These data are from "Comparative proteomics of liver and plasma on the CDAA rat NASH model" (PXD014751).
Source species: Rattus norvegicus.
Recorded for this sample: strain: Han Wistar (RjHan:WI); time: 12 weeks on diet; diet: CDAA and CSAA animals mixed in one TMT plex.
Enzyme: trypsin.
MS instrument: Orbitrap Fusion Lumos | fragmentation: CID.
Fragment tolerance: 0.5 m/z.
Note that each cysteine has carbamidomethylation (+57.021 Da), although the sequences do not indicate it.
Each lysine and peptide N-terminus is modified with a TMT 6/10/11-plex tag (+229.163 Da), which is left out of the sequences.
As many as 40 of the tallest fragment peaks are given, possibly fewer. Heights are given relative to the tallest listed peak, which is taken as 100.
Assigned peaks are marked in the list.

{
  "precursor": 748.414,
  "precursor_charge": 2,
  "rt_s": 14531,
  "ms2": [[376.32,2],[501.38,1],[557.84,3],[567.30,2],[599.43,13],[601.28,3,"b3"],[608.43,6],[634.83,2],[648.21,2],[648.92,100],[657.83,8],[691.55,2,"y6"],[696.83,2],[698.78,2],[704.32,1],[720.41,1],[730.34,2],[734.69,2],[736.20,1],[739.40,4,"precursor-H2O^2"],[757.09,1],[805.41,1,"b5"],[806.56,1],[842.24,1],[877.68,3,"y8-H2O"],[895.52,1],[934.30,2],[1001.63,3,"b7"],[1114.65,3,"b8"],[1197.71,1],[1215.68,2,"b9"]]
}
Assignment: EEIFGPVLTVY
Posterior probability: 0.90
Alternative assignments: none
Molecular formula: C69[13C]4H111N12[15N]O20
Matched intensity: 13%
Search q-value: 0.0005
Precursor neutral mass: 1494.813 Da
Order not shown by the fragments: E1-I3, F4-G5, P6-V7, V10-Y11